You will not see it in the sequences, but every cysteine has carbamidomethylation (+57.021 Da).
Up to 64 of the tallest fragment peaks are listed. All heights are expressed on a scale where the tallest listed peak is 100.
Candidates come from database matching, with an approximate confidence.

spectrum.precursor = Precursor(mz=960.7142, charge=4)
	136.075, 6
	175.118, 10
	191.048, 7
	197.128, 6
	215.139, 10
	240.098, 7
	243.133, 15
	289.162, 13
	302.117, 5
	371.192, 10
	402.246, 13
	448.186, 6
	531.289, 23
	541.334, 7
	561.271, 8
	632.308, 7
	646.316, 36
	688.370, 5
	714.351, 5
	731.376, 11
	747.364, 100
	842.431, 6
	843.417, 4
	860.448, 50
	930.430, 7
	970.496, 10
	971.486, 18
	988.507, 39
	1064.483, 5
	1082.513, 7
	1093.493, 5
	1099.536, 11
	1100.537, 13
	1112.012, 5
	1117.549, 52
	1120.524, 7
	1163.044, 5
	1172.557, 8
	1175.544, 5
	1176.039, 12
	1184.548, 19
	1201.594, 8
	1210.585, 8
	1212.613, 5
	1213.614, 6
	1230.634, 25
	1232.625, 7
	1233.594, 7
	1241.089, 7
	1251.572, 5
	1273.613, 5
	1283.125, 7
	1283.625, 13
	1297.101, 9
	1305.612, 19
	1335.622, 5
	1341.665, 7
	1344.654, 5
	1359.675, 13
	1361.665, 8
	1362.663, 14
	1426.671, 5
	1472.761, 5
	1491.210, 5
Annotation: {"136.075": "imm Y", "175.118": "y1", "197.128": "LT-H2O internal", "215.139": "LT internal", "243.133": "EL internal", "289.162": "y2", "371.192": "QIE internal", "402.246": "y3", "531.289": "y4", "646.316": "y5", "747.364": "y6", "842.431": "y7-H2O", "843.417": "y7-NH3", "860.448": "y7", "970.496": "y8-H2O", "971.486": "y8-NH3", "988.507": "y8", "1175.544": "b22-H2O++", "1176.039": "b22-H2O++ isotope", "1184.548": "b22++", "1201.594": "y21++", "1212.613": "y10-H2O", "1213.614": "y10-NH3", "1230.634": "y10", "1241.089": "b23++", "1283.125": "y22++", "1283.625": "y22++ isotope", "1297.101": "b24-NH3++", "1305.612": "b24++", "1341.665": "y11-H2O", "1359.675": "y11", "1426.671": "b26++", "1472.761": "y12"}
Peptide: (+42.01)-M(+15.99)KELAVQSGN(+0.98)GTYSDADRGSIQIEIEQLTDEINR
Confidence: 0.70
Runners-up: (+42.01)-M(+15.99)KELAVQ(+0.98)SGNGTYSDADRGSIQIEIEQLTDEINR 0.15
Localization is not certain.

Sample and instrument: Sample from Borreliella burgdorferi. Sample details: run type: fraction series; strain: B31-5A4; extract: total proteome, high pH reversed-phase fractionation; fraction: fraction 1.